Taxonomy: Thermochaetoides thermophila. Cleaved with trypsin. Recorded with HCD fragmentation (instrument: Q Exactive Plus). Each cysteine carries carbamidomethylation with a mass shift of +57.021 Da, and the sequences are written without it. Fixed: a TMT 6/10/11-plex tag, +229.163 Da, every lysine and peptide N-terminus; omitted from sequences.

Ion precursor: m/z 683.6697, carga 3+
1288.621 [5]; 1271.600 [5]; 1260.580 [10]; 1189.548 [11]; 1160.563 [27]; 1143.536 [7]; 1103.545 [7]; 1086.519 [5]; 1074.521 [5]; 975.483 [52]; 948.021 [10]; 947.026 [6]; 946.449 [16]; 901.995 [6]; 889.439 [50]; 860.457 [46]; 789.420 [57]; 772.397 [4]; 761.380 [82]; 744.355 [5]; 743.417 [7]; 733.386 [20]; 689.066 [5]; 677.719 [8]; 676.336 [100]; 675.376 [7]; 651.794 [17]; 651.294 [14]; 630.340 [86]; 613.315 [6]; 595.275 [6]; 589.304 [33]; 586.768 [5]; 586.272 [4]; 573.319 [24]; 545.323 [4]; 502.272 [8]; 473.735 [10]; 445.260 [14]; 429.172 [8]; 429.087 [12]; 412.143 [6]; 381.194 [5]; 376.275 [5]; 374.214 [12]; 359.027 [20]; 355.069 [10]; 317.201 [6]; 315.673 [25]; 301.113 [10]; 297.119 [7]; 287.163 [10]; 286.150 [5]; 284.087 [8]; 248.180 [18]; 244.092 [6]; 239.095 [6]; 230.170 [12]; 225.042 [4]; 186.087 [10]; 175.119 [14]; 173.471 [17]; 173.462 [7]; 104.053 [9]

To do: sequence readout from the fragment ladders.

The precursor sits at m/z 683.6697 with charge 3+, so the neutral mass is 2047.987 Da.

Start at 19.018 (water plus a proton) and follow the y series from the C-terminus:
y1 175.119: +156.101 = R
y3 374.214: +199.095 = a mass that would fit A + Q
y4 502.272: +128.058 = Q
y5 589.304: +87.032 = S
y6 676.336: +87.032 = S
y7 789.420: +113.084 = L/I
y8 860.457: +71.037 = A
y9 975.483: +115.026 = D
y10 1103.545: +128.062 = Q
y11 1160.563: +57.018 = G
y12 1288.621: +128.058 = Q
The whole peptide (MH+) lies 760.37 above the last y ion, matching unidentified residues

From the N-terminus, the b series, with one proton (1.007) as its origin:
b1 317.201: +316.194 = S with the terminal +229.16
b2 445.260: +128.059 = Q
b3 573.319: +128.059 = Q
b4 630.340: +57.021 = G
b5 761.380: +131.040 = M
b6 889.439: +128.059 = Q
b8 1074.521: +185.082 = a mass that would fit A + N, or G + Q
b9 1189.548: +115.027 = D
b10 1260.580: +71.032 = A

Result: SQQGMQGQDALSSQ<gap 199.095>R, incomplete where a mass is shown. Read L as L or I.

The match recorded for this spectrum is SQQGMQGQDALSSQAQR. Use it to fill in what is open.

- AQ: calculated 199.096, observed 199.095
Calculated mass 2047.991 Da; observed 2047.987 Da.

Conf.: 0.99
Peak assignments: imm M 104.053, y1 175.119, QG internal 186.087, whole tag 230.170, QD internal 244.092, y2-NH3 286.150, GQD internal 301.113, b1 317.201, y3 374.214, QGQD internal 429.172, b2 445.260, y4 502.272, a3 545.323, b3 573.319, y5 589.304, b4-NH3 613.315, b4 630.340, y6 676.336, a5 733.386, b5-NH3 744.355, b5 761.380, y7-NH3 772.397, y7 789.420, y8 860.457, b6 889.439, y9 975.483, b8 1074.521, y10-NH3 1086.519, y10 1103.545, y11-NH3 1143.536, y11 1160.563, b9 1189.548, b10 1260.580, y12-NH3 1271.600, y12 1288.621